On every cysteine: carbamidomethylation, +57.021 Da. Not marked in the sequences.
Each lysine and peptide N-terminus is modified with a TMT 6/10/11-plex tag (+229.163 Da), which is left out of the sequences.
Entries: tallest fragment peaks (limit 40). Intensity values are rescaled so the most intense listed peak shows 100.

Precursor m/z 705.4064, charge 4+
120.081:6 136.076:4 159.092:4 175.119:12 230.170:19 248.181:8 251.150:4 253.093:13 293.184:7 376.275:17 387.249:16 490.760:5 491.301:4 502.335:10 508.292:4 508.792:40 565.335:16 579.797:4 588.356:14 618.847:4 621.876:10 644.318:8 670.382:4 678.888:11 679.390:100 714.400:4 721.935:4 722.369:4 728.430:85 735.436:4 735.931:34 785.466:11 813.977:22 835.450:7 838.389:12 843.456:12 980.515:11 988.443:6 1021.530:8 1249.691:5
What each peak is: 175.119 y1 +R, 502.335 y4 +TLL, 728.430 y6 +PE, 843.456 y7 +D, 980.515 y8 +H, 490.760 y8(2+), 1249.691 y11 +GVL, 387.249 b3(2+) +AKD, 508.792 b5(2+) +QD, 565.335 b6(2+) +I, 621.876 b7(2+) +L, 679.390 b8(2+) +D, 735.931 b9(2+) +L, 785.466 b10(2+) +V, 813.977 b11(2+) +G, 670.382 b8-H2O(2+), 251.150 internal-LH, 253.093 internal-HD, 230.170 whole tag
Proposed sequence: AKDQDILDLVGVLHDPETLLR [99%]
Modified residues: only the fixed ones
Chemical formula: C120[13C]8H214N30[15N]2O38
Cleavages seen: 13 of 20
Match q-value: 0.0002
From protein: Porphobilinogen deaminase (HMBS, P08397)
Position in protein: 226-246
Residues whose order the peaks leave open: A1-D3, Q4-D5, V12-L13, P16-E17, T18-L20

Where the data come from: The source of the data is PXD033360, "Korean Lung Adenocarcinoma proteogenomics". Biological source: Homo sapiens. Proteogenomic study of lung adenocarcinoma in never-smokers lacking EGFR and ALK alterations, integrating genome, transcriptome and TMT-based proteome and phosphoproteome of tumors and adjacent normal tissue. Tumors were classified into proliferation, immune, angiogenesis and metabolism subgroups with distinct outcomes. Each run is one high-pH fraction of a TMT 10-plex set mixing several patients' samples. The sample: material: lung tissue; clinical group: never-smoker lung adenocarcinoma without EGFR or ALK alteration; extract: tryptic peptides, high-pH reversed-phase fraction, global proteome; fraction: 1. Digested with trypsin. Setup: Q Exactive, HCD.